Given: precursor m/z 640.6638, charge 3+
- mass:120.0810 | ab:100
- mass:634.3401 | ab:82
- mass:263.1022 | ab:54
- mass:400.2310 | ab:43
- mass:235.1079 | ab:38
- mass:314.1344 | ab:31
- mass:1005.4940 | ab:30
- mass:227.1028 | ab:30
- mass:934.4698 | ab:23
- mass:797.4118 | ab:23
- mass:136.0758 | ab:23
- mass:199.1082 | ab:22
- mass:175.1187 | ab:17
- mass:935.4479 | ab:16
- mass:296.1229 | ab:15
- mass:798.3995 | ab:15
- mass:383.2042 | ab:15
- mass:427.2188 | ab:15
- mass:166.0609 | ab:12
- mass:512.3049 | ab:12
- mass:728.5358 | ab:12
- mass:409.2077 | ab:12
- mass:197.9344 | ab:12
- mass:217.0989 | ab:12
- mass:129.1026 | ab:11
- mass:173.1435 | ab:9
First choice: FDLPESLIAHYPHPQR (confidence 90%)
Mods: none
Explained intensity: 82%
Bonds covered: 7 of 15
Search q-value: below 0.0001
Protein match: S-adenosylmethionine:tRNA ribosyltransferase-isomerase (queA, B4EU12)
Position in protein: 8-23
Species: Proteus mirabilis
Precursor neutral mass: 1918.970 Da
Residues whose order the peaks leave open: F1-D2, L3-I8, P12-H13, P14-Q15
Peak annotations:
- 175.12: y1
- 400.23: y3
- 634.34: y5
- 797.41: y6
- 934.47: y7
- 1005.49: y8
- 263.10: b2
- 383.20: y3-NH3
- 235.11: a2
- 199.11: int PE-CO
- 227.10: int PE
- 296.12: int PES-H2O
- 314.13: int PES
- 427.22: int LPES
- 120.08: imm(F)
- 136.08: imm(Y)

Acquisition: Species in the dataset: Candida albicans and Proteus mirabilis HI4320. Sample details: strain: HI4320; medium: KBM cell culture medium; treatment: none (unconditioned medium); time: 5 h. Proteins were proteolysed with trypsin. Data were collected on Q Exactive HF.